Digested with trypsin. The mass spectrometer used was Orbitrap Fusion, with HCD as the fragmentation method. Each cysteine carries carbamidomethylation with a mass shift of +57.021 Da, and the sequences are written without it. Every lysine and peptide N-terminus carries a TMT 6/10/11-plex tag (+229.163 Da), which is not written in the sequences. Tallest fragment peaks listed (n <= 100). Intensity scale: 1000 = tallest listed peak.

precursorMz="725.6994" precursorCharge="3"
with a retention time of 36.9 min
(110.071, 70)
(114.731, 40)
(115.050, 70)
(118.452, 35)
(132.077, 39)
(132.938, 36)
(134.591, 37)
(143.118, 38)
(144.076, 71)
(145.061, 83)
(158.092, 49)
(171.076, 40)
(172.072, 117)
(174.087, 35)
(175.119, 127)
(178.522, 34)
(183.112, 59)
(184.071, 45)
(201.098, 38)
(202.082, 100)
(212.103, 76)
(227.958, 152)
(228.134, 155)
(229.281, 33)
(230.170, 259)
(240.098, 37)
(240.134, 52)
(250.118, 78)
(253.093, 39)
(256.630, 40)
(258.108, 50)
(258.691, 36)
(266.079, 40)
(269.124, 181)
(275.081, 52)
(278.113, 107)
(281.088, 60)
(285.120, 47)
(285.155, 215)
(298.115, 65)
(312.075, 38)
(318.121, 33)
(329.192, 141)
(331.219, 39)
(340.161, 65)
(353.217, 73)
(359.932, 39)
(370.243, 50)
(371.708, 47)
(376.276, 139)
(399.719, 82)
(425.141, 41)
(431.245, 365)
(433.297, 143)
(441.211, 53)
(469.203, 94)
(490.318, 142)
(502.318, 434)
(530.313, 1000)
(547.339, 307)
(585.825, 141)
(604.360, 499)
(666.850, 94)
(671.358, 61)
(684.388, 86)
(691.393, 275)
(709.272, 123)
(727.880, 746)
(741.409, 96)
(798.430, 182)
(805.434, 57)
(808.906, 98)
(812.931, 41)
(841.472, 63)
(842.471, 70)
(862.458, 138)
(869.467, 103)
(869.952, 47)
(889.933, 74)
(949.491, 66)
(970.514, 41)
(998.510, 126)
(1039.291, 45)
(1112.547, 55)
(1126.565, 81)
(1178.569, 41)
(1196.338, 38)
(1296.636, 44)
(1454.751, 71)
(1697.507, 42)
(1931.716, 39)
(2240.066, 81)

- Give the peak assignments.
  {"y1 +K": 376.276, "y2 +G": 433.297, "y3 +G": 490.318, "y4 +G": 547.339, "y5 +G": 604.360, "y6 +S": 691.393, "y7 +N": 805.434, "y8 +G": 862.458, "y9 +S": 949.491, "b3 +SGG": 431.245, "b4 +V": 530.313, "b6 +PG": 684.388, "b7 +G": 741.409, "b8 +G": 798.430, "b9 +A": 869.467, "b10 +E": 998.510, "b12 +GG": 1112.547, "a4": 502.318, "a9": 841.472, "a10": 970.514, "internal GGG": 172.072, "internal GGS-H2O": 184.071, "internal GGS": 202.082, "internal PGG": 212.103, "internal GAE-H2O": 240.098, "internal GAE": 258.108, "internal PGGG": 269.124, "internal PGGGA": 340.161, "internal PGGGAE": 469.203, "whole tag": 230.170}

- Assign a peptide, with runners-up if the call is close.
  SGGVPGGGAEGGGGSGNSGGGGK
Match probability: 0.99

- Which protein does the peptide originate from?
  Leucine-rich repeat protein soc-2 homolog (Sur-8, Q9VEK6), residues 24 to 46.